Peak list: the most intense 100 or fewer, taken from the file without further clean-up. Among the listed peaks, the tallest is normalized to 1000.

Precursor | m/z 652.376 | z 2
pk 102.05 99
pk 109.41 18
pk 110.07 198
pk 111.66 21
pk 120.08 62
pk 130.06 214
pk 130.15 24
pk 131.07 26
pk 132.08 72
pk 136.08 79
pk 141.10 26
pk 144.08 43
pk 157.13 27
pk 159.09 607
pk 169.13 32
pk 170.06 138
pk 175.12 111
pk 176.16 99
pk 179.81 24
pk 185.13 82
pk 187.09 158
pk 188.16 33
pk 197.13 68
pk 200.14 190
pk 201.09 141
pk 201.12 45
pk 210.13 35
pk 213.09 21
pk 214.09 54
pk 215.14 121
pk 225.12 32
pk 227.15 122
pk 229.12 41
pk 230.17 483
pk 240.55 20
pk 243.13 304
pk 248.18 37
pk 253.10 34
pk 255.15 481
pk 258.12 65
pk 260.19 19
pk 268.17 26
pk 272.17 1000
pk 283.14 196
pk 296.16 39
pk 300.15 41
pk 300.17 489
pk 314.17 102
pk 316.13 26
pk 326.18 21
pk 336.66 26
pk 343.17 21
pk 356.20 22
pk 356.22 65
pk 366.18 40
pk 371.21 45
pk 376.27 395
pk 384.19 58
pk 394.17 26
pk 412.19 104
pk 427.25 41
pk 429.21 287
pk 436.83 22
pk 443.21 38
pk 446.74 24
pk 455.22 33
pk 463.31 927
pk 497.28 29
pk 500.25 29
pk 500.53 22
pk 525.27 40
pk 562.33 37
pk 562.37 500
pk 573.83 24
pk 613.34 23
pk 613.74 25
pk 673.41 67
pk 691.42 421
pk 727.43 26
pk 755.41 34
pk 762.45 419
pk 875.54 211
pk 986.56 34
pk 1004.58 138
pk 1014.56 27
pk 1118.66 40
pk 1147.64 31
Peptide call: WLELAEVSK(+229.16)
Certainty: secure
Bonds covered: 7 of 8
From protein: Spectrin beta chain (NEMVEDRAFT_v1g165235, A7S1C0)
Position in protein: 1342-1350
Stretches of unproven order: W1-L2
Marked peaks: 102.05 immonium E, 157.13 int LA-28, 159.09 immonium W, 185.13 int LA, 201.09 int AE, 201.12 int EV-28, 215.14 int LE-28, 225.12 int LE-18, 229.12 int EV, 230.17 whole tag, 243.13 int LE, 272.17 a2, 296.16 int ELA-18, 300.15 int AEV, 300.17 b2, 314.17 int ELA, 356.22 int LEL, 376.27 y1, 427.25 int LELA, 429.21 b3, 443.21 int ELAE, 463.31 y2, 562.37 y3, 613.34 b5, 673.41 y4-18, 691.42 y4, 762.45 y5, 875.54 y6, 986.56 y7-18, 1004.58 y7

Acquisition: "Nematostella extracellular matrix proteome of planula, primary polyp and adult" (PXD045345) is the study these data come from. The sample analysed here came from Nematostella vectensis. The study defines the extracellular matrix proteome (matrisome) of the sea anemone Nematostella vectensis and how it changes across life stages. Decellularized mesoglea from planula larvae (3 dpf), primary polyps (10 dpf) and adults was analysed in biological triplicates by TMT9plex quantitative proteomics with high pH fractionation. Experimental condition: material: decellularized mesoglea (extracellular matrix). Proteolytic enzyme: trypsin. The peptides were measured on Q Exactive.